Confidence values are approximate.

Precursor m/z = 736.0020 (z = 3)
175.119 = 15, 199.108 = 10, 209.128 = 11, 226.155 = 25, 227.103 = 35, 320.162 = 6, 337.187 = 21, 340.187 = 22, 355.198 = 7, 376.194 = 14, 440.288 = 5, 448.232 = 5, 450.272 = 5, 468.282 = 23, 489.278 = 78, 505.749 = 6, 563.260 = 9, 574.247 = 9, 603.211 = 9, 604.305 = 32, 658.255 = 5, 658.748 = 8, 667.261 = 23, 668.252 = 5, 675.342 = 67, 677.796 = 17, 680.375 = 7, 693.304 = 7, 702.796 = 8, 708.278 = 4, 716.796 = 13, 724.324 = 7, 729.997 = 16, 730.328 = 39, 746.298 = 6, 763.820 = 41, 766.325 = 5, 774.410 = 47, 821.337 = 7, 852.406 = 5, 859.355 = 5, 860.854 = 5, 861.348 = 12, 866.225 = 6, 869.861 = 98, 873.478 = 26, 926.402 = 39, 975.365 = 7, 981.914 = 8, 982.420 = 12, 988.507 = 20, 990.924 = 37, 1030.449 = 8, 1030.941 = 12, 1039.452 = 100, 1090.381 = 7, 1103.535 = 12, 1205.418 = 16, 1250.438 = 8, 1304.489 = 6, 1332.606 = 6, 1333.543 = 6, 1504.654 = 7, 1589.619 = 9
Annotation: y1 +R 175.119, y3 +SN 376.194, y4 +I 489.278, y5 +D 604.305, y6 +A 675.342, y7 +V 774.410, y8 +V 873.478, y9 +D 988.507, y10 +D 1103.535, y12 +ND 1332.606, y13^2 +D 724.324, y14 +G 1504.654, y15^2 +D(na) 821.337, y16^2 +P 869.861, y17^2 +L 926.402, y18^2 +E 990.924, y19^2 +P 1039.452, y19^3 693.304, b2 +KP 226.155, b3 +E 355.198, b4 +L 468.282, b12^2 667.261, b13^2 +V 716.796, b14^2 +V 766.325, b16^2 +AD 859.355, y16-H2O^2 860.854, y16-NH3^2 861.348, y18-H2O^2 981.914, y19-H2O^2 1030.449, y19-NH3^2 1030.941, b2-NH3 209.128, b3-H2O 337.187, b4-H2O 450.272, b12-H2O^2 658.255, b12-NH3^2 658.748, b13-NH3^2 708.278, a4 440.288, p-H2O^3 729.997, p-NH3^3 730.328, internal PE-CO 199.108, internal PE 227.103, internal PEL 340.187, internal PELPD(na) 574.247, y18-H2O^2+i 982.420
Call: KPELPDGDNDDDVVADISNR with a sodium ion in place of a proton (+21.982 Da); the site is not settled
Probability: 90%
Protein: Scinderin (Scin, Q60604)
Position in protein: 227-246
Protein's organism: Mus musculus
Measured neutral mass: 2204.984 Da

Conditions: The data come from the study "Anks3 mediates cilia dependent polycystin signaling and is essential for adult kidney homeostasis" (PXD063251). The sample material stems from Mus musculus. Conditions of this sample: strain: Pkd1 flox/flox; Pax8rtTA; TetOCre; material: primary kidney cell culture; extract: anti-Anks3 immunoprecipitate, 75 kDa gel band. Proteins were cut into peptides with trypsin. Acquisition was done on Q Exactive Plus.